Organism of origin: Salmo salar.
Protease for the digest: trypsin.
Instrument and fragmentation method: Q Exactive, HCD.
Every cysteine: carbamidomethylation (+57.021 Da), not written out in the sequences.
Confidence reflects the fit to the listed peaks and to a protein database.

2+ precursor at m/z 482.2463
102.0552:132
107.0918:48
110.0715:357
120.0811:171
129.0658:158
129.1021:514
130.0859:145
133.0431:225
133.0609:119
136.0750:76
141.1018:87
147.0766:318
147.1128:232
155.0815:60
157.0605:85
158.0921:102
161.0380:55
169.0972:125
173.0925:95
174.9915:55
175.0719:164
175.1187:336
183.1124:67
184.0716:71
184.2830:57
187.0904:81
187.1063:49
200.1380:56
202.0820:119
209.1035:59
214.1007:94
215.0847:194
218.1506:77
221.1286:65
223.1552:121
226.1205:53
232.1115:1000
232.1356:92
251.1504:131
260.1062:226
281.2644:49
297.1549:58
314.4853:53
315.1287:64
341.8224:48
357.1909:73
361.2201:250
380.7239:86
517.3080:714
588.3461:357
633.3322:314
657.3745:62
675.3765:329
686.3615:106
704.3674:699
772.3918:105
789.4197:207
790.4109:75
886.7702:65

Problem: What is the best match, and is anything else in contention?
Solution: SSNSAGVSVR
Reliability: confident, 99%

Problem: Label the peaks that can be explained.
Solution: 147.08 is a2 | 157.06 is b2-H2O | 158.09 is y1-NH3 | 175.07 is b2 | 175.12 is y1 | 361.22 is y3 | 517.31 is y5 | 588.35 is y6 | 675.38 is y7 | 772.39 is y8-NH3 | 789.42 is y8

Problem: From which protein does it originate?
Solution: Phosphatidylcholine-sterol acyltransferase (LOC106586453, A0A1S3PNN7), residues 112 to 121.